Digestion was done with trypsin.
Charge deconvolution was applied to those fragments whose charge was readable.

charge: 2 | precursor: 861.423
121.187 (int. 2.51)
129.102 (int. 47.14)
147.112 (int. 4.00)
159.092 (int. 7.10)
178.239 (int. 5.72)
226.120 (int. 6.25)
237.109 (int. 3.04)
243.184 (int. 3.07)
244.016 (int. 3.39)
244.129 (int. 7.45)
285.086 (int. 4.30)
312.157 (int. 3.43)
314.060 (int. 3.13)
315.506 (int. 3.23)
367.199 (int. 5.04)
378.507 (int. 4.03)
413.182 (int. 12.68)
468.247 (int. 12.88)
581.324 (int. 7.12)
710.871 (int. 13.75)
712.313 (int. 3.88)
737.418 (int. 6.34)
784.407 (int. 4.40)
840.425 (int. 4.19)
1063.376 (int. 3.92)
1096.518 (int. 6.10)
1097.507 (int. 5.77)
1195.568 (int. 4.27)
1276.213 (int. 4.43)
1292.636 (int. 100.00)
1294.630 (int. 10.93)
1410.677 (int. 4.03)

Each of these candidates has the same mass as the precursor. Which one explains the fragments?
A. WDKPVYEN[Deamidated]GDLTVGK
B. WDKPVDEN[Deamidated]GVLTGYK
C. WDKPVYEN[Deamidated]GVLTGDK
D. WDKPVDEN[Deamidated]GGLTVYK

B; WDKPVDEN[Deamidated]GVLTGYK. Matched b and y ions per candidate: 5 for A, 9 for B, 5 for C and 6 for D.

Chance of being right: 95%
Annotated peaks:
y1 +K 147.112
y3 +GY 367.199
y4 +T 468.247
y5 +L 581.324
y7 +GV 737.418
y10 +DEN[Deamidated] 1096.518
y11 +V 1195.568
y12 +P 1292.636
y13²⁺ +K 710.871
y1-H2O 129.102
b3-NH3 413.182
internal-DK 244.129
internal-PVD 312.157
imm(W) 159.092